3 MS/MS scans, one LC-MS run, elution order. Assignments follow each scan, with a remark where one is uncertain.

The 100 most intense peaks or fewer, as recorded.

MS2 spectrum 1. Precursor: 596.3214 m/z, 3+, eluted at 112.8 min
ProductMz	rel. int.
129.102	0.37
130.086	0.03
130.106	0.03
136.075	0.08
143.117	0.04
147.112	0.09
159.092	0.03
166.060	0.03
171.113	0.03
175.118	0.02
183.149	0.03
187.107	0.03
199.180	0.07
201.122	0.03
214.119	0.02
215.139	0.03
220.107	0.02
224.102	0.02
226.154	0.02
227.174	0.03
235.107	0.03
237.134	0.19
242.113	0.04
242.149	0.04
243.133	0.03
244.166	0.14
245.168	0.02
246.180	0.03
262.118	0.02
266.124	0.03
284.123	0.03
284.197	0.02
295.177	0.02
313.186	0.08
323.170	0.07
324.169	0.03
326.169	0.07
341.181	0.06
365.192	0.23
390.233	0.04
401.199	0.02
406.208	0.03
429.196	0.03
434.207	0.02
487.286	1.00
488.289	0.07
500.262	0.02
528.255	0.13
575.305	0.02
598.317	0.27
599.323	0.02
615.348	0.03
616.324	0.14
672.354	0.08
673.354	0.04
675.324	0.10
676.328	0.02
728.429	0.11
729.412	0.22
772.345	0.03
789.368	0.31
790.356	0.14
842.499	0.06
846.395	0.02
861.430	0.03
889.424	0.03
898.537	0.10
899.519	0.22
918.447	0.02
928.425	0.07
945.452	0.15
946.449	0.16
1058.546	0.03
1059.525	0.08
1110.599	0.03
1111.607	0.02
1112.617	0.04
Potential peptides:
1. VHQYFNVGLIQ[Deamidated]PGSVK 65%
2. VHQYFN[Deamidated]VGLIQPGSVK 30%
Localization is not certain.
Matched peaks (best match): y1 at 147.112, y2 at 246.180, y4 at 390.233, y5 at 487.286, y6 at 616.324, y7 at 729.412, y8 at 842.499, y9 at 899.519, y11 at 1112.617, b2 at 237.134, b3 at 365.192, b4 at 528.255, b5 at 675.324, b6 at 789.368, b8 at 945.452, b9 at 1058.546, y1-H2O at 129.102, y1-NH3 at 130.086, y4-NH3++ at 187.107, y6-H2O at 598.317, b6-NH3 at 772.345, b8-NH3 at 928.425, a4 at 500.262, internal GL-CO at 143.117, internal GL at 171.113, internal LI-CO at 199.180, internal NV at 214.119, internal IQ[Deamidated]-CO at 215.139, internal PGS-H2O at 224.102, internal LI at 227.174, internal PGS at 242.113, internal IQ[Deamidated] at 243.133, internal FN at 262.118, internal HQ at 266.124, internal Q[Deamidated]PG at 284.123, internal GLI at 284.197, internal PGSV at 341.181, imm. Y at 136.075, y1-H2O isotope at 130.106, y5 isotope at 488.289, y6-H2O isotope at 599.323, b5 isotope at 676.328, b8 isotope at 946.449

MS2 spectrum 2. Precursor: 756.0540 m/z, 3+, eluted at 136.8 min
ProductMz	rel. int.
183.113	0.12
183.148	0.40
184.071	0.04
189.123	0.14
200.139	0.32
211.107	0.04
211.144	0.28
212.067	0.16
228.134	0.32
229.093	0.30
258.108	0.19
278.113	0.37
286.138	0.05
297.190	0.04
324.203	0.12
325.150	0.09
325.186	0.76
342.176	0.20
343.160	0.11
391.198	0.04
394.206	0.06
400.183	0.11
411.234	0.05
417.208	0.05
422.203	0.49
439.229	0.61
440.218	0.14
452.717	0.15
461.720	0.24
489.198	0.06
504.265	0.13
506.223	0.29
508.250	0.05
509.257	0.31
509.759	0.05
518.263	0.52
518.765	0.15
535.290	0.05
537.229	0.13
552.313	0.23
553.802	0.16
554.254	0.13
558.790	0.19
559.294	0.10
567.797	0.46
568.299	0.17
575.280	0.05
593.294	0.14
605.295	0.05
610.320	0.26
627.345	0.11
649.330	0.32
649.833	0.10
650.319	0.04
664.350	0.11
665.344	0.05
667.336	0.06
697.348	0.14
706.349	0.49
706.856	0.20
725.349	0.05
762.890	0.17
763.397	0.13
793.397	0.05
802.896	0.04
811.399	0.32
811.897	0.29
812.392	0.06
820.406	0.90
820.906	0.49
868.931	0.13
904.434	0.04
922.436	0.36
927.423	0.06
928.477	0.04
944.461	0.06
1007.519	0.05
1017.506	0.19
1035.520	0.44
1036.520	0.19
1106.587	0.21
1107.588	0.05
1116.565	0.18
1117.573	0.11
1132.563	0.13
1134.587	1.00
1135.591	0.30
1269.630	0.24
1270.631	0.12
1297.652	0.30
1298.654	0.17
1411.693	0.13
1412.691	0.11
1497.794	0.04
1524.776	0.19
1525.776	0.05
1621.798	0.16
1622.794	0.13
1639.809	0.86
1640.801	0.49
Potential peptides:
1. EGAIHREELVYNLDPLNNLG 50%
2. EGAIHREEIVYNLDPLNNLG 50%
The sequence fits with Ile and with Leu.
Matched peaks (best match): y2 at 189.123, y4 at 417.208, y6 at 627.345, y10 at 1132.563, b3 at 258.108, b5 at 508.250, b6 at 664.350, b7 at 793.397, b8 at 922.436, b8++ at 461.720, b9 at 1035.520, b9++ at 518.263, b10 at 1134.587, b10++ at 567.797, b11 at 1297.652, b11++ at 649.330, b12 at 1411.693, b12++ at 706.349, b13 at 1524.776, b13++ at 762.890, b14 at 1639.809, b14++ at 820.406, b15++ at 868.931, y3-NH3 at 286.138, y4-NH3 at 400.183, y6-NH3 at 610.320, y7-NH3 at 725.349, b8-H2O at 904.434, b8-H2O++ at 452.717, b9-H2O at 1017.506, b9-H2O++ at 509.257, b10-H2O++ at 558.790, b12-H2O++ at 697.348, b14-H2O at 1621.798, b14-H2O++ at 811.399, a9 at 1007.519, a10 at 1106.587, internal PL-CO at 183.148, internal NL-CO at 200.139, internal PL at 211.144, internal NL at 228.134, internal NN at 229.093, internal YN at 278.113, internal PLN at 325.186, internal LNN at 342.176, internal NLD at 343.160, internal YNL at 391.198, internal PLNN at 439.229, internal YNLD at 506.223, internal PLNNL at 552.313, b9-H2O++ isotope at 509.759, b9++ isotope at 518.765, b10-H2O++ isotope at 559.294, b10++ isotope at 568.299, b11++ isotope at 649.833, b12++ isotope at 706.856, b13++ isotope at 763.397, b14-H2O++ isotope at 811.897, b14-H2O++ 2nd isotope at 812.392, b14++ isotope at 820.906, b9 isotope at 1036.520, a10 isotope at 1107.588, b10 isotope at 1135.591, b11 isotope at 1298.654, b12 isotope at 1412.691, b13 isotope at 1525.776, b14-H2O isotope at 1622.794, b14 isotope at 1640.801

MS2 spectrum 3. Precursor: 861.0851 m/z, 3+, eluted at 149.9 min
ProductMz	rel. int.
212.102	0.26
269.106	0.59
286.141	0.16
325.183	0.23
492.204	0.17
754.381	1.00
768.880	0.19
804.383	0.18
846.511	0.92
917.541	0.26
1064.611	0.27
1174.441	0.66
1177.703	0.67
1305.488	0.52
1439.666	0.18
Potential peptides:
1. HMPYGC[Carbamidomethyl]GEQNMVLFAPNIYVLK 90%
Formula: C117H177N29O31S3
Bond coverage: 7 of 21
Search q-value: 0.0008
Specificity: one end was not made by the enzyme
Matched peaks: y7 at 846.511, y8 at 917.541, y9 at 1064.611, y10 at 1177.703, b2 at 269.106, b10 at 1174.441, b11 at 1305.488, internal PN at 212.102

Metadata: The proteins were cleaved with trypsin. MS used: Q Exactive Plus.